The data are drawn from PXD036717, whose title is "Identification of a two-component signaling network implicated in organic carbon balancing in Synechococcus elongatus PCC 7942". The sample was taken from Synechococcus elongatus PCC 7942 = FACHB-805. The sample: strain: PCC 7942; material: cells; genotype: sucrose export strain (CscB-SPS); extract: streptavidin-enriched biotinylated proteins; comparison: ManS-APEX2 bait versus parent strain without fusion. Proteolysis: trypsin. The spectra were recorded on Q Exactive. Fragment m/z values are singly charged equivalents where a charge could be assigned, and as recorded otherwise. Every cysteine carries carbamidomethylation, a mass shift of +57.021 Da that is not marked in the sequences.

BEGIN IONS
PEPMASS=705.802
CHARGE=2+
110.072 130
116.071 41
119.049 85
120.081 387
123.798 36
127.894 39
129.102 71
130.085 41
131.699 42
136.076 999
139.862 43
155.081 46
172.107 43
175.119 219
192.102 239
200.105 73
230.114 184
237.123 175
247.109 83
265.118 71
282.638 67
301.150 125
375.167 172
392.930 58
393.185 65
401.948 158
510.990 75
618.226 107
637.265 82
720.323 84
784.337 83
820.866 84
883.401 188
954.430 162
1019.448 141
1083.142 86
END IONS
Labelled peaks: 175.119: y1 | 393.185: y3 | 637.265: y5 | 784.337: y6 | 265.118: b2 | 954.430: y8-CH4SO | 247.109: b2-H2O | 375.167: b3-H2O | 237.123: a2 | 172.107: internal QA-CO | 200.105: internal QA | 230.114: internal TQ | 301.150: internal TQA | 120.081: imm. F | 136.076: imm. Y
Proposed sequence: YTQAYFEDM(+15.99)AR [secure, 99%]
Bond coverage: 5 of 10; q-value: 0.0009; Taxon: Synechococcus elongatus; Observed mass: 1409.589 Da; Stretches of unproven order: Y1-T2, Q3-Y5, E7-D8, M9-A10